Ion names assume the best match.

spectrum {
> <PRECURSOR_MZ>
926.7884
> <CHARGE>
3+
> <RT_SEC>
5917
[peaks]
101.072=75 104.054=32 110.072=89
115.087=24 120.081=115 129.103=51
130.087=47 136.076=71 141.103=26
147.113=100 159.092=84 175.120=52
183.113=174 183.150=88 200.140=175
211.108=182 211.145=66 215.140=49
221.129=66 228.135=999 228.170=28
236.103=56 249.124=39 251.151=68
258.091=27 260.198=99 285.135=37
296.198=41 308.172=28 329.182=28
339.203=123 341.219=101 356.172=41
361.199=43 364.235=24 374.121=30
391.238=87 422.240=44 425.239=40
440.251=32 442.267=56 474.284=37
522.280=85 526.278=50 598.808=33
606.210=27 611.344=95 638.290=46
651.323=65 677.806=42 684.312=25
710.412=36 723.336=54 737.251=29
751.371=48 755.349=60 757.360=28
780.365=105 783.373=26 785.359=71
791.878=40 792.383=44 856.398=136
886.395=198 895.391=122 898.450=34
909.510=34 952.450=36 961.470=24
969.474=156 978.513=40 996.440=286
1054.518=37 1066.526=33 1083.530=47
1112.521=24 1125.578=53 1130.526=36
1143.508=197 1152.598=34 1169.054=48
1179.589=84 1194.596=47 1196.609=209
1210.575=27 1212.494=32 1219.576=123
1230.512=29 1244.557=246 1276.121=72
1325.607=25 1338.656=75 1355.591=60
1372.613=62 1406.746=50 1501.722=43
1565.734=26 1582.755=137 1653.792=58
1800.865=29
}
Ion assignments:
y1 147.113
y2 260.198
y3 391.238
y4 522.280
y5 651.323
y6 780.365
y7 895.391
y8 996.440
y9 1143.508
y10 1244.557
y11 1372.613
y13 1582.755
y13++ 791.878
y14 1653.792
y15 1800.865
y18++ 1054.518
y20++ 1169.054
y21++ 1219.576
y22++ 1276.121
b2 228.135
b3 341.219
b4 442.267
b10 1125.578
b11 1196.609
b11++ 598.808
b13 1406.746
y1-H2O 129.103
y1-NH3 130.087
y11-NH3 1355.591
y11-H2O++ 677.806
y13-NH3 1565.734
y13-NH3++ 783.373
y21-H2O++ 1210.575
b2-NH3 211.108
b4-NH3 425.239
b9-NH3 961.470
b11-NH3 1179.589
a2 200.140
internal PL-CO 183.150
internal PL 211.145
internal IT 215.140
internal TF-CO 221.129
internal TF 249.124
internal IH 251.151
internal HF 285.135
internal GIH 308.172
internal NIT 329.182
internal PLQ 339.203
internal HFA 356.172
internal DEE 374.121
internal PLQT 440.251
immonium Q 101.072
immonium M 104.054
immonium H 110.072
immonium F 120.081
y13++ isotope 792.383
Ranked matches:
- LNITNN[+0.9840]GIHFAPLQTFTDEEMMIK, probability 0.85
- LNITN[+0.9840]NGIHFAPLQTFTDEEMMIK, probability 0.10
Precursor error: +1.1 ppm; Matched intensity: 69%; Cleavages seen: 18 of 23; Residues the ladder does not order: L1-N2, N5-N6, G7-H9, P12-L13

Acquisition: The sample comes from Homo sapiens. Recorded for this sample: material: kidney tissue; method: LC-MS/MS, Q Exactive HF. The fragments were produced by HCD.